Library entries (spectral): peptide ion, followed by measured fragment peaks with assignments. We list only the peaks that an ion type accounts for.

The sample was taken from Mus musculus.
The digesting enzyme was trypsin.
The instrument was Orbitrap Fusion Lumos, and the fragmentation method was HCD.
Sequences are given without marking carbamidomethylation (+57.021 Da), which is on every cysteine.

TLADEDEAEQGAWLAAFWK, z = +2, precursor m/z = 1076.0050
120.0809 12 Imm-F
129.1021 12 y1-H2O
147.1130 18 y1
159.0918 14 Imm-W
187.0716 20 internal AD
187.1441 100 a2
215.1384 76 b2
245.0764 21 internal DE
286.1752 16 b3
316.1137 14 internal ADE
333.1917 54 y2
431.1373 9 internal ADED
480.2599 44 y3
551.2977 41 y4
622.3358 48 y5
627.2590 10 b6-H2O
735.4154 35 y6
921.4915 13 y7
1032.5146 12 y9-NH3
1049.5475 53 y9
1177.6061 17 y10
1306.6492 48 y11
1377.6813 36 y12
Reliability: 99%